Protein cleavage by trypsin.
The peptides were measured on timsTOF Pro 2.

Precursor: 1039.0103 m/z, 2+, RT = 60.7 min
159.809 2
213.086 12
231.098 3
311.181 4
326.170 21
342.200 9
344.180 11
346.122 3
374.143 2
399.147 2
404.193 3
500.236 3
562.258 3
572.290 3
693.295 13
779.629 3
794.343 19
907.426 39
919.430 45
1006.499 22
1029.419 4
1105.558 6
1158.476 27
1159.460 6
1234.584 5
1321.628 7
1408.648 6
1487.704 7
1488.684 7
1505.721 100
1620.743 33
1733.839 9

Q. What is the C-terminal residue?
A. K (lysine).

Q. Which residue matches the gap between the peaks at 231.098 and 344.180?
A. The difference is 113.082, which corresponds to leucine or isoleucine (L/I), residue mass 113.084.

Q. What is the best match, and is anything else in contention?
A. ETILDPSSEVVLTNC(cam)GNTK, near certain

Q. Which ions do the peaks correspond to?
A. y6 (693.295) | y7 +T (794.343) | y8 +L (907.426) | y9 +V (1006.499) | y10 +V (1105.558) | y12 +SE (1321.628) | y13 +S (1408.648) | y14 +P (1505.721) | y15 +D (1620.743) | y16 +L (1733.839) | b2 +ET (231.098) | b3 +I (344.180) | b5 +LD (572.290) | y14-H2O (1487.704) | y14-NH3 (1488.684) | b2-H2O (213.086) | b3-H2O (326.170) | int ILD (342.200) | int PSSEV (500.236)

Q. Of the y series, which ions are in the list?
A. y6, y7, y8, y9, y10, y12, y13, y14, y15 and y16.

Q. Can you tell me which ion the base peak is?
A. Identity of m/z 1505.721: y14 - the last 14 residues (PSSEVVLTNCGNTK), charge 1+.

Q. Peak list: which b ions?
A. b2, b3 and b5.

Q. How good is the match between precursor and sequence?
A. Taking 1039.0095 as the calculated m/z, the error equals +0.7 ppm.